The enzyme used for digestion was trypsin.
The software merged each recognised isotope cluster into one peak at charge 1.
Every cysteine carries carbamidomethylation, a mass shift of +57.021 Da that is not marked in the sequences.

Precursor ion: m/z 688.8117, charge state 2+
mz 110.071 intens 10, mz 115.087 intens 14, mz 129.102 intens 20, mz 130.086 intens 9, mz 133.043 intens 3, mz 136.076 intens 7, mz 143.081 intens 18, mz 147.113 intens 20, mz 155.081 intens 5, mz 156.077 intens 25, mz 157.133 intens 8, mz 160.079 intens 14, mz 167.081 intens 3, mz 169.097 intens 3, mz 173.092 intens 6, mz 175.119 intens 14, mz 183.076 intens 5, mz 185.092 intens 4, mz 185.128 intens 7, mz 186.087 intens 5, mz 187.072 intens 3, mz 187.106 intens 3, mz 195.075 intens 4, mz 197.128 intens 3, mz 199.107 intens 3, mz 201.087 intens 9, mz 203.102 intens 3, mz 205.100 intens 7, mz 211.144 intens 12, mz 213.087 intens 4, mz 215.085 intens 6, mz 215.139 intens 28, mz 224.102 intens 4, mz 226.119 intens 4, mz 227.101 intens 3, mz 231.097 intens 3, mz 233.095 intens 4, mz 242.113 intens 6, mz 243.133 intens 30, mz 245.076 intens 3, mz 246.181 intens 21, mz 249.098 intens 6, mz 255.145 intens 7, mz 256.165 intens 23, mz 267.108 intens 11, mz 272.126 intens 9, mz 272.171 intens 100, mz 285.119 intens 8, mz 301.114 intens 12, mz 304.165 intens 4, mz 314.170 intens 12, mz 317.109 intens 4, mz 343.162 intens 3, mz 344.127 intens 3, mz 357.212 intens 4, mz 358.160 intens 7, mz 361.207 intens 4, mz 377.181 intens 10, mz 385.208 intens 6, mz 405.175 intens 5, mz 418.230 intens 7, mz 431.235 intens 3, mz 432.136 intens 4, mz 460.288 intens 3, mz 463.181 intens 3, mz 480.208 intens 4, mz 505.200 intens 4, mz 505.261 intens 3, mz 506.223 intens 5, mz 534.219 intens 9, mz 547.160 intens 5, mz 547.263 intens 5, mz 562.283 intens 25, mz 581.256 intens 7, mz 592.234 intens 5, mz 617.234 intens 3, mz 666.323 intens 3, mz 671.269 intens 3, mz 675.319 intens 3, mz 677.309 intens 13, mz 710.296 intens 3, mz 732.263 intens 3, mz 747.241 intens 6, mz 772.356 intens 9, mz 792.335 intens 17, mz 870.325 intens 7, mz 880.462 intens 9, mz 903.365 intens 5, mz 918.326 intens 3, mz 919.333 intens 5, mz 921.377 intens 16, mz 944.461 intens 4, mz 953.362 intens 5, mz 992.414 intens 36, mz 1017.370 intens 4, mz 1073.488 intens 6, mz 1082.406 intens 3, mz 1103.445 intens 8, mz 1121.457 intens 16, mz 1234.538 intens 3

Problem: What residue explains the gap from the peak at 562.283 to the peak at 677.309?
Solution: gap=115.026; residue=aspartate (D); residue mass=115.027

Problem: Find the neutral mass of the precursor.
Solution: Using (m/z − 1.00728) × 2, the mass is 1375.609 Da.

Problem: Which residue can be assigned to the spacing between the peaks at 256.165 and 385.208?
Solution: Delta = 129.043; match: glutamate (E) (residue mass 129.043).

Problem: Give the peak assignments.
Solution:
a(2)	115.087
y(1)-H2O	129.102
y(1)-NH3	130.086
b(2)	143.081
y(1)	147.113
y(2)	246.181
b(3)	256.165
internal GDV	272.126
internal ALE	314.170
internal DGSG	317.109
a(4)	357.212
y(3)	361.207
b(4)	385.208
y(4)	418.230
y(5)	505.261
y(6)	562.283
y(7)	677.309
y(8)	792.335
y(9)-H2O	903.365
y(9)	921.377
y(10)	992.414
y(11)-H2O	1103.445
y(11)	1121.457
y(12)	1234.538

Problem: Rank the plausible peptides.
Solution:
1. AALEAEDDGSGDVK (99%)

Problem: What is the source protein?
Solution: 2-oxoglutarate dehydrogenase, mitochondrial (LOC118281649, A0A9R0F0T0, Spodoptera frugiperda), residues 348 to 361 (other genes whose proteins hold it: 2).